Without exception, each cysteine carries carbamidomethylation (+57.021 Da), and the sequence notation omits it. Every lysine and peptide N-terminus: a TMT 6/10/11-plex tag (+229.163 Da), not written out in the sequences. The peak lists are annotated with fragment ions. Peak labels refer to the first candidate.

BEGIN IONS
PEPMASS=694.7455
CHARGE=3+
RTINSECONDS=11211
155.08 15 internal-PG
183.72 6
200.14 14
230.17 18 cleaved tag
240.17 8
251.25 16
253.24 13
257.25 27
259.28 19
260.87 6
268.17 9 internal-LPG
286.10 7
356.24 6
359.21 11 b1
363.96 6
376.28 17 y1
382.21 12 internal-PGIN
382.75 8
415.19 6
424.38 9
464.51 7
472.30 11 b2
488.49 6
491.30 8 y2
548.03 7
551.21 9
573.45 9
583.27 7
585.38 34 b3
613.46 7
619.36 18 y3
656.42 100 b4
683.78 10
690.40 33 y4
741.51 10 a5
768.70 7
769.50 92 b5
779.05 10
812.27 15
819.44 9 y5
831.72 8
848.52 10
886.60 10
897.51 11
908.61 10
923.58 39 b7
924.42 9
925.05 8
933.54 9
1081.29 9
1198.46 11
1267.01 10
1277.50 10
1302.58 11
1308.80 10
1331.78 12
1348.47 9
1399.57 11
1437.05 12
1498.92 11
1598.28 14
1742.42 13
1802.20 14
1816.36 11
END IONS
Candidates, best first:
- ELLALPGINLEAQDK (99%)
Monoisotopic mass: 2081.2138 Da; Error: +0.4 ppm; Intensity explained: 47%; Protein: Ion transport domain-containing protein (MGAL_10B009015, A0A8B6GIP7); Location: 290-304; Protein's organism: Mytilus galloprovincialis; Measured neutral mass: 2081.215 Da

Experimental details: The biological source of the sample is Mytilus galloprovincialis. Sample conditions: run type: fraction series; material: gills; mixed conditions: control, solvent control (acetone) and TDCPP 10 µg/L at 7 and 28 days; extract: high pH reversed-phase peptide fraction; fraction: fraction 5. The proteins had been digested by trypsin. Note that the instrument was LTQ Orbitrap Elite.